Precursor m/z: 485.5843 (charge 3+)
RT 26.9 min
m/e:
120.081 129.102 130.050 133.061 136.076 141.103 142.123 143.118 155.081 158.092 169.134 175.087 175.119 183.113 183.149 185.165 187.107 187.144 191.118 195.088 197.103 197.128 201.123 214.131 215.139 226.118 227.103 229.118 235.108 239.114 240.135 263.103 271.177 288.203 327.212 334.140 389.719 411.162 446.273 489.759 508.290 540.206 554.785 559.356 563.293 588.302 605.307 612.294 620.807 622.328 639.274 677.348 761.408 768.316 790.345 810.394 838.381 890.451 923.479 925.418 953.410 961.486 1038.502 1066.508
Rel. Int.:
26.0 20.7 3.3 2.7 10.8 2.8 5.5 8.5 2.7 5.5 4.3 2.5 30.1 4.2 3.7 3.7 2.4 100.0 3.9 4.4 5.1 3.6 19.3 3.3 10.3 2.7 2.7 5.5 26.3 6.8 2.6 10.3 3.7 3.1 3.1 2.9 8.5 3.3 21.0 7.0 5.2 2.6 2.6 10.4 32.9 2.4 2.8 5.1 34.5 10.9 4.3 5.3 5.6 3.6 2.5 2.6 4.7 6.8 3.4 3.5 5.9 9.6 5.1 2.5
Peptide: TLDFAERNGYIR (confidence 99%)
PTMs: none; Chemical formula: C64H99N19O20; Monoisotopic mass: 1453.7314 Da; Explained intensity: 69%; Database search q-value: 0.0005; Protein match: 60S ribosomal protein (AA0117_g4521, A0A177DHW8); Protein positions: 31-42; Precursor neutral mass: 1453.731 Da; Order not fixed by the main ion series: A5-E6, G9-Y10
Fragment ions:
120.081	imm F
136.076	imm Y
158.092	y(1)-NH3
175.119	y(1)
187.144	a(2)
197.128	b(2)-H2O
201.123	int LD-CO
215.139	b(2)
229.118	int LD
235.108	int DF-CO
263.103	int DF
271.177	y(2)-NH3
288.203	y(2)
334.140	int DFA
389.719	y(6)^2
489.759	y(8)^2
508.290	y(4)
554.785	y(9)-NH3^2
563.293	y(9)^2
605.307	y(5)-NH3
612.294	y(10)-NH3^2
620.807	y(10)^2
622.328	y(5)
677.348	y(11)^2
761.408	y(6)-NH3
890.451	y(7)-NH3
961.486	y(8)-NH3

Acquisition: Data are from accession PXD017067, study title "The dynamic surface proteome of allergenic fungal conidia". Sample conditions: organism: Alternaria alternata; material: resting conidia. The digesting enzyme was trypsin. Spectrometer: Q Exactive.